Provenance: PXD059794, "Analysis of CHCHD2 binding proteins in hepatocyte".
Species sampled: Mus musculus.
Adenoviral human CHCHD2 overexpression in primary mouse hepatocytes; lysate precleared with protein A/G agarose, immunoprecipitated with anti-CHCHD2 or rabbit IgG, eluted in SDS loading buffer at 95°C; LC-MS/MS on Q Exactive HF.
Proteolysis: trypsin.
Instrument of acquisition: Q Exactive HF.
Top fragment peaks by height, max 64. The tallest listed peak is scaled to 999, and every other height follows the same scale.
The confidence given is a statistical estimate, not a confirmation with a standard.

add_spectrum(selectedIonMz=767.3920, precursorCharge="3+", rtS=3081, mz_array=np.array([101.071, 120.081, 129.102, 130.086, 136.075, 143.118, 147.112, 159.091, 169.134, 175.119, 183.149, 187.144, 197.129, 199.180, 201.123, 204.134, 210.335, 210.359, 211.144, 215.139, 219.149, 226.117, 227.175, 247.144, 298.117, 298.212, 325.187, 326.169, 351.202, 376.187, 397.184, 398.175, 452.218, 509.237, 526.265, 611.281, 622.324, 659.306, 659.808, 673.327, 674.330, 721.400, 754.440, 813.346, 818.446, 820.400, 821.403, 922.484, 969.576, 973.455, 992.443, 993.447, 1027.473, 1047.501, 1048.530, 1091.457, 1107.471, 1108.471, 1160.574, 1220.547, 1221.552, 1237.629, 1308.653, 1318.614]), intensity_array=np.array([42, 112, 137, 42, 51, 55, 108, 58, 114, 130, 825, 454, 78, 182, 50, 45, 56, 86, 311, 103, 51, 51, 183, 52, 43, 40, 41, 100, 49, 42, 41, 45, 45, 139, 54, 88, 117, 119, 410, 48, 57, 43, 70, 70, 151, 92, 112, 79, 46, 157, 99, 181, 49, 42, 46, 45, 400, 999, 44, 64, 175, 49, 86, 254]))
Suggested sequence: QWVDQSSPVLLDNPVLGSM[Oxidation]AK [very likely, 90%]
Modified residues: oxidation on M19 | Molecular formula: C101H162N26O33S | Cleavages seen: 8 of 20 | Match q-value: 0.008 | Organism: Mus musculus | Observed mass: 2299.154 Da
Ion assignments: 101.071 = a(1); 129.102 = y(1)-H2O; 130.086 = y(1)-NH3; 147.112 = y(1); 159.091 = immonium W; 201.123 = y(2)-NH3; 298.117 = b(2)-NH3; 397.184 = b(3)-NH3; 452.218 = y(4); 509.237 = y(5); 622.324 = y(6); 721.400 = y(7); 754.440 = y(8)-CH4SO; 813.346 = b(7)-H2O; 818.446 = y(8); 1027.473 = b(9); 1047.501 = y(10)
Probably co-isolated: TIPIDGDFFSYTR, charge 2, m/z 766.38; its peaks: 175.119 = y(1); 215.139 = b(2); 526.265 = y(4); 673.327 = y(5); 820.400 = y(6); 992.443 = y(8); 1107.471 = y(9)